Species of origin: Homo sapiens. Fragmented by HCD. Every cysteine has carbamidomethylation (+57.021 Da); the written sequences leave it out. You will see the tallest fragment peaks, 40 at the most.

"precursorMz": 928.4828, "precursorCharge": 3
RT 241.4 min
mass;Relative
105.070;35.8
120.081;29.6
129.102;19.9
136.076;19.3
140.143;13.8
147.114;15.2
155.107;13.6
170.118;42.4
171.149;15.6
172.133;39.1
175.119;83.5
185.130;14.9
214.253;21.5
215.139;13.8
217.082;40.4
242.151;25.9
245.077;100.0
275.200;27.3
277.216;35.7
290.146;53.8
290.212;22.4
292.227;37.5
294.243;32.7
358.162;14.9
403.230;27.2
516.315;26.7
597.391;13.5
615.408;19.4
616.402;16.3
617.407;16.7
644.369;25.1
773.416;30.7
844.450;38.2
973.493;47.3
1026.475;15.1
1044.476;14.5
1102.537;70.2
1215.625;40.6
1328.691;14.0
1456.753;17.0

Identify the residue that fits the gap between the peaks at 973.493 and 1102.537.
The spacing comes out at 129.044. That corresponds to glutamate (E), residue mass 129.043.

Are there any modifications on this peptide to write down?
Modifications to report: none.

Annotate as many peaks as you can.
ion	m/z
y1	175.119
int LA	185.130
a2	217.082
int QL	242.151
b2	245.077
y2	290.146
b3	358.162
y3	403.230
y4	516.315
y5	644.369
y6	773.416
y7	844.450
y8	973.493
b11-H2O	1026.475
b11	1044.476
y9	1102.537
y10	1215.625
y11	1328.691
y13	1456.753

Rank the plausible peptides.
DEIGDGTTGVVVLAGALLEEAEQLLDR, 99%

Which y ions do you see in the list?
y1, y2, y3, y4, y5, y6, y7, y8, y9, y10, y11 and y13.